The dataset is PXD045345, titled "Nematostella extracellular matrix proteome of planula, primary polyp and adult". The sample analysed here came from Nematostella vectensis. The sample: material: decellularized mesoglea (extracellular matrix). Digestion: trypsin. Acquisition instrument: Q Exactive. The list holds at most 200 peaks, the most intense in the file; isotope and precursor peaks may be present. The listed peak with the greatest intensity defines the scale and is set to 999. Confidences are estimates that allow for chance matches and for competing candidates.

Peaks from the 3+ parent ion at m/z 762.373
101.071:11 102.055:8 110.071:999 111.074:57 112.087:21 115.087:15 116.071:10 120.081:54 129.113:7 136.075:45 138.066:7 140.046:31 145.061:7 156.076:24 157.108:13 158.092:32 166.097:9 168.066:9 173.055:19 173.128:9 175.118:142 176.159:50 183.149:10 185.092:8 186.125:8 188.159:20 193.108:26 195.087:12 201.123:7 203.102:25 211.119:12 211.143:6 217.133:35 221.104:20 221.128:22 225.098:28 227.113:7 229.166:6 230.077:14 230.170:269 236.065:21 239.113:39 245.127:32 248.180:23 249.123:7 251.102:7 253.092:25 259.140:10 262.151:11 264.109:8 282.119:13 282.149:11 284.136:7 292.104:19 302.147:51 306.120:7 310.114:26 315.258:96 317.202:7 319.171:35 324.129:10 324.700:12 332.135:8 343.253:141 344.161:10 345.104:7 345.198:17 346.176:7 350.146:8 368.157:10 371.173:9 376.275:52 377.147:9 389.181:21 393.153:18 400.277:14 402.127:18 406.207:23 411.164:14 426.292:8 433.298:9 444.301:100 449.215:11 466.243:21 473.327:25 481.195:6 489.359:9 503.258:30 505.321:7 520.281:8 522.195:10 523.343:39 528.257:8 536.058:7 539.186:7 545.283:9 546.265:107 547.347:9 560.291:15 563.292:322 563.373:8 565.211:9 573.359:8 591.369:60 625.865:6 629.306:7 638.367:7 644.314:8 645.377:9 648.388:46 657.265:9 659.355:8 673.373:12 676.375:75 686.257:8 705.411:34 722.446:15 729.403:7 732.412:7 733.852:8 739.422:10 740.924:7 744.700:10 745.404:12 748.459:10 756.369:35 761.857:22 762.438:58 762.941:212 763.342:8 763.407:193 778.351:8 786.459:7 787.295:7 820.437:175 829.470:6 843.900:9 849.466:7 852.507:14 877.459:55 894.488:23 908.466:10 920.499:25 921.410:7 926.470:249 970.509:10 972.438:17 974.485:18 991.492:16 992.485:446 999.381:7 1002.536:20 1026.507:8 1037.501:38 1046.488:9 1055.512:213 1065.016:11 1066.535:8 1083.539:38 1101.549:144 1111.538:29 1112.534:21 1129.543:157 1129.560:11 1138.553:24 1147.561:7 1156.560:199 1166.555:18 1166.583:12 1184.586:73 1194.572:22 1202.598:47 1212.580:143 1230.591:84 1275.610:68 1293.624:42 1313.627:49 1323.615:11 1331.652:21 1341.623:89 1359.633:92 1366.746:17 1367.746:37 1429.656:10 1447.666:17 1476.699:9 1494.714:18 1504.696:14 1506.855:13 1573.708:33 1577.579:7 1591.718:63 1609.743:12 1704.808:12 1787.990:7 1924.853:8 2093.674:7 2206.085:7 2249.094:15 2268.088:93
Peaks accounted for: 102.055 is imm(E); 110.071 is imm(H); 111.074 is imm(H) 13C; 112.087 is imm(R-NH3); 120.081 is imm(F); 129.113 is imm(R); 136.075 is imm(Y); 145.061 is internal GS; 157.108 is y1-H2O; 158.092 is y1-NH3; 173.055 is internal GD; 173.128 is internal SL-CO; 175.118 is y1; 183.149 is internal LP-CO; 201.123 is internal SL; 211.119 is internal HT-CO; 211.143 is internal LP; 221.104 is internal HT-H2O; 221.128 is internal TF-CO; 225.098 is internal DH-CO; 230.077 is internal GGD; 230.170 is whole tag; 239.113 is internal HT; 245.127 is y2-NH3; 249.123 is internal TF; 251.102 is internal YS; 253.092 is internal DH; 262.151 is y2; 282.149 is y5++; 302.147 is y3-NH3; 310.114 is internal GDH; 315.258 is a1; 319.171 is y3; 343.253 is b1; 345.104 is internal GDGD; 350.146 is internal HTE-H2O; 368.157 is internal HTE; 377.147 is internal FGGD; 389.181 is internal PFGS; 411.164 is internal GDHT; 426.292 is b2-H2O; 444.301 is b2; 449.215 is y4-NH3; 466.243 is y4; 481.195 is internal TEYS; 528.257 is y9++; 545.283 is y5-H2O; 546.265 is y5-NH3; 563.292 is y5; 563.373 is a3; 573.359 is b3-H2O; 591.369 is b3; 648.388 is b4; 659.355 is y6-NH3; 676.375 is y6; 705.411 is b5; 745.404 is y7-H2O; 756.369 is precursor-H2O+++; 820.437 is b6; 849.466 is a7; 877.459 is b7; 908.466 is y8-H2O; 921.410 is y17++; 926.470 is y8; 992.485 is b8; 1037.501 is y9-H2O; 1055.512 is y9; 1101.549 is a9; 1111.538 is b9-H2O; 1112.534 is b9-H2O 13C; 1129.543 is b9; 1138.553 is y10-H2O; 1156.560 is y10; 1202.598 is a10; 1212.580 is b10-H2O; 1230.591 is b10; 1275.610 is y11-H2O; 1293.624 is y11; 1341.623 is b11-H2O; 1359.633 is b11; 1447.666 is y13-H2O; 1504.696 is b12-H2O; 1591.718 is b13-H2O; 1704.808 is b14-H2O; 1924.853 is y18-H2O
Assignment: (+229.16)-ITFGGDGDHTEYSLPFGSR [99%]
Modifications: a TMT 6/10/11-plex tag on the N-terminus
Formula: C99[13C]4H150N25[15N]O33
Theoretical neutral mass: 2284.0963 Da
Bond coverage: 17 of 18
Protein match: Protein unc-79 homolog (NEMVEDRAFT_v1g217995, A7SV85)
Position in protein: 1876-1894
Precursor neutral mass: 2284.097 Da